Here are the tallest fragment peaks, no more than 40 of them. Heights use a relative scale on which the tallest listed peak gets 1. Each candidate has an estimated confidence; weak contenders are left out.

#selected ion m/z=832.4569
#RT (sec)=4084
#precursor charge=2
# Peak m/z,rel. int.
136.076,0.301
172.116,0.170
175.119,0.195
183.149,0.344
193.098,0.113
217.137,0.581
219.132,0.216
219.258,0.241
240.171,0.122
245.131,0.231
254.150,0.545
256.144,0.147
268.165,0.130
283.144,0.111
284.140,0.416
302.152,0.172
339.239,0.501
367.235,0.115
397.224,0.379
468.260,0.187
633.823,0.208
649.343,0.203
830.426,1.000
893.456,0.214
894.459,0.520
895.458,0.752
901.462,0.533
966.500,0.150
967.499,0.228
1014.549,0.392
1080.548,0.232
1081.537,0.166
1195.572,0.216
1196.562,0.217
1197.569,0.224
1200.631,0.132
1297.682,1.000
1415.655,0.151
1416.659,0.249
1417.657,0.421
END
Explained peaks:
- y8, 830.426
- y9 +A, 901.462
- y10 +L, 1014.549
- y11 +W, 1200.631
- y12 +P, 1297.682
- y12 2+, 649.343
- b3 +VGP, 254.150
- b4 +L, 367.235
- a4, 339.239
- GPL internal, 268.165
- LPW internal, 397.224
- PWLA internal, 468.260
Candidate sequences:
#1 VGPLPWLAPATDDAIK, probability 90%
PTMs: none; Formula: C78H122N18O22; Cleavages seen: 6 of 15; From protein: Ferrochelatase, mitochondrial (FeCh, Q9V9S8); Position in protein: 265-280; Organism: Drosophila melanogaster; Residues the ladder does not order: V1-P3, P9-K16

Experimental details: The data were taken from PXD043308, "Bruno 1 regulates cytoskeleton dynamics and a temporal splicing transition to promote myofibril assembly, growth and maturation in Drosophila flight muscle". Species sampled: Drosophila melanogaster. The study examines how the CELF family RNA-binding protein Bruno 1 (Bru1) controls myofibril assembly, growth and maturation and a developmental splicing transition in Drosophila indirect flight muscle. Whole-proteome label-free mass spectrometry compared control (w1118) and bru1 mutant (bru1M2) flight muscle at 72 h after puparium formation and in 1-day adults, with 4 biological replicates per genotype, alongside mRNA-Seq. Protease used: trypsin. Mass spectrometer: Q Exactive HF. Fragmentation method: HCD.